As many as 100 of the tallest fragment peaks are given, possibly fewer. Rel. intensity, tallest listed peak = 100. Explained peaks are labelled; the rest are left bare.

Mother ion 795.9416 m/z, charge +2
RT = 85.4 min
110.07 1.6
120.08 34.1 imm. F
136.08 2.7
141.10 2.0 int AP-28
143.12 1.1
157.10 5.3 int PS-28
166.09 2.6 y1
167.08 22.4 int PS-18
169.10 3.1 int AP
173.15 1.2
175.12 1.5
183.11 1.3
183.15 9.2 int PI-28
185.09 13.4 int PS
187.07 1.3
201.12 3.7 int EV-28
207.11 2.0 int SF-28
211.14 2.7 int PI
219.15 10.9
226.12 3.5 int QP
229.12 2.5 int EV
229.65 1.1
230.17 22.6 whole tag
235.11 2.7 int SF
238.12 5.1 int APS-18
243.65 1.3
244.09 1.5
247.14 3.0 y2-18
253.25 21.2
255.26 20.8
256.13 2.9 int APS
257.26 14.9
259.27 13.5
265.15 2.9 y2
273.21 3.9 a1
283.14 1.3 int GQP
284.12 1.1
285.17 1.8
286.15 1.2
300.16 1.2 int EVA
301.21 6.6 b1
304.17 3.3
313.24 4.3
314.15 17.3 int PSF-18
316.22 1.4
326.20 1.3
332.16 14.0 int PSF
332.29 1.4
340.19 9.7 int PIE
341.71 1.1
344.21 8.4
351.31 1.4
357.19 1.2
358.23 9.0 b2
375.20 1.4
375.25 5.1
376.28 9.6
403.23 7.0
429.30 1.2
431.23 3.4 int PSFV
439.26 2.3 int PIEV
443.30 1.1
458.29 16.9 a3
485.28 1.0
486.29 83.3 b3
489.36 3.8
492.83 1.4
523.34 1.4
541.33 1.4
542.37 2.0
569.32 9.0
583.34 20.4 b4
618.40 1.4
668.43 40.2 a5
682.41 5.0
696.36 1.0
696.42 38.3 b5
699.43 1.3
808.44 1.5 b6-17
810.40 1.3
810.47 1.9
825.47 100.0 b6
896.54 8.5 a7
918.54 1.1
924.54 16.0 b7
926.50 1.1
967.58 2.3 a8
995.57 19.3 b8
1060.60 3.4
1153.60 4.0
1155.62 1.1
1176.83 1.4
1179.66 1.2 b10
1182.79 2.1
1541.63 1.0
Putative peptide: [TMT6plex]-AGQPIEVAPSFVF (confident, 99%)
Modifications: a TMT 6/10/11-plex tag on the N-terminus
Error: +1.9 ppm
Bond coverage: 11 of 12
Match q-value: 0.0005
Protein: NADPH-dependent aldehyde reductase 1 (KIW84_030484, A0A9D4XPH4)
Location: 256-268
Residues whose order the peaks leave open: P9-S10

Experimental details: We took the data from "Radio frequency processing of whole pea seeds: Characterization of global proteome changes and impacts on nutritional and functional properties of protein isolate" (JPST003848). The sample was prepared from Lathyrus oleraceus subsp. oleraceus. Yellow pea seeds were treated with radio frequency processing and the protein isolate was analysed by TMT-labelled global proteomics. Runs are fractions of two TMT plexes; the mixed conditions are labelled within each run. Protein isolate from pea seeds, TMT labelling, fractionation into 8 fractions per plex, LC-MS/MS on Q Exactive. Sample conditions: material: seed protein isolate. The proteins underwent trypsin digestion. Acquired on Q Exactive.